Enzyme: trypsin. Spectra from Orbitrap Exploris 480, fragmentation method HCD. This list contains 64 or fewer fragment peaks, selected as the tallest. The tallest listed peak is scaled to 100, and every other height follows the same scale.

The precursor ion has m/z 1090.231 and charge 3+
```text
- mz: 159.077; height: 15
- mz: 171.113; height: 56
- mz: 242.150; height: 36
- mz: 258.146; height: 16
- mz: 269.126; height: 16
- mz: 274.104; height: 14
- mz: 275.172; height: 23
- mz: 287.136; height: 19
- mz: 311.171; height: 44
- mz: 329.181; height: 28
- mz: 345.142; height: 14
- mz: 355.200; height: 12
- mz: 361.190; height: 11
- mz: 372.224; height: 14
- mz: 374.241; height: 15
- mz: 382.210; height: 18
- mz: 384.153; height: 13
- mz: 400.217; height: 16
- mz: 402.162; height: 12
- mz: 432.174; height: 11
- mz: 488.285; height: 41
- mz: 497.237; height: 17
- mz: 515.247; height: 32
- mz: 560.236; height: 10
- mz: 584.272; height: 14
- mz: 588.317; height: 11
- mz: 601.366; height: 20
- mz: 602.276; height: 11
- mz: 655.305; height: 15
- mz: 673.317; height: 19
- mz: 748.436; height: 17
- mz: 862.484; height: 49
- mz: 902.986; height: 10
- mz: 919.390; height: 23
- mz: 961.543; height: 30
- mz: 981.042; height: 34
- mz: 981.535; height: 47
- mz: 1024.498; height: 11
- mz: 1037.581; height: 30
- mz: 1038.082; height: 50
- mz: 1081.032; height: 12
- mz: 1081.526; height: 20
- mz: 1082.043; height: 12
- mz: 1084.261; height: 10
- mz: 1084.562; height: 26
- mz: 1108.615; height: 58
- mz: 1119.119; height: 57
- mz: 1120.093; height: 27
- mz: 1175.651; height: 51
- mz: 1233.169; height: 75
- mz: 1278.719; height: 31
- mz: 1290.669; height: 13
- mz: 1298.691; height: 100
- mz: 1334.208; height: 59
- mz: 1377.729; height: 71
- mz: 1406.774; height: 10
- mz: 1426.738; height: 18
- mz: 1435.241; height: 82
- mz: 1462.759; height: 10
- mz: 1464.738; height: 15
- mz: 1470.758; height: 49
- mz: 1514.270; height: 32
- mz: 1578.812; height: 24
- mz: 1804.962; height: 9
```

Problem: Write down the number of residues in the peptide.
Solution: Residue count: 30.

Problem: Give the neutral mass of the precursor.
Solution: Take the m/z, subtract 1.00728, multiply what remains by 3, and you get 3267.671 Da.

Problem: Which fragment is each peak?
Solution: y(2) +QK = 275.172; y(3) +V = 374.241; y(4) +N = 488.285; y(5) +L = 601.366; y(6) +F = 748.436; y(7) +N = 862.484; y(8) +V = 961.543; y(9) +F = 1108.615; y(11) +GI = 1278.719; y(12) +Q = 1406.774; y(16) = 1804.962; y(16)++ = 902.986; y(17)++ +R = 981.042; y(18)++ +L = 1037.581; y(19)++ +Y = 1119.119; y(20)++ +L = 1175.651; y(21)++ +D = 1233.169; y(22)++ +M = 1298.691; y(23)++ +A = 1334.208; y(24)++ +S = 1377.729; y(25)++ +D = 1435.241; y(26)++ +A = 1470.758; y(27)++ +S = 1514.270; b(2) +LG = 171.113; b(3) +A = 242.150; b(4) +S = 329.181; b(5) +A = 400.217; b(6) +D = 515.247; b(7) +S = 602.276; b(8) +A = 673.317; b(10) +MD = 919.390; b(14) = 1464.738; b(20)++ = 1024.498; b(21)++ +I = 1081.032; y(2)-NH3 = 258.146; y(25)-NH3++ = 1426.738; b(4)-H2O = 311.171; b(5)-H2O = 382.210; b(6)-H2O = 497.237; b(7)-H2O = 584.272; b(8)-H2O = 655.305; a(5) = 372.224; precursor-NH3+++ = 1084.562; internal-AS = 159.077; internal-SAD = 274.104; internal-GASA = 287.136; internal-ASAD = 345.142; internal-FVN = 361.190; y(18)++ 13C = 1038.082; b(21)++ 13C = 1081.526

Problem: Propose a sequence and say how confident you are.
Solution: LGASADSAMDLYLRPETAQGIFVNFLNVQK
Probability correct: 0.99

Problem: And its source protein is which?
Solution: Glycine--tRNA ligase (glyQS, F0RFH7, Cellulophaga lytica), residues 203 to 232.

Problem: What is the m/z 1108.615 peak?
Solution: m/z 1108.615: y(9), the last 9 residues (FVNFLNVQK), charge 1+.

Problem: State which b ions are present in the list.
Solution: b2, b3, b4, b5, b6, b7, b8, b10, b14, b20 and b21.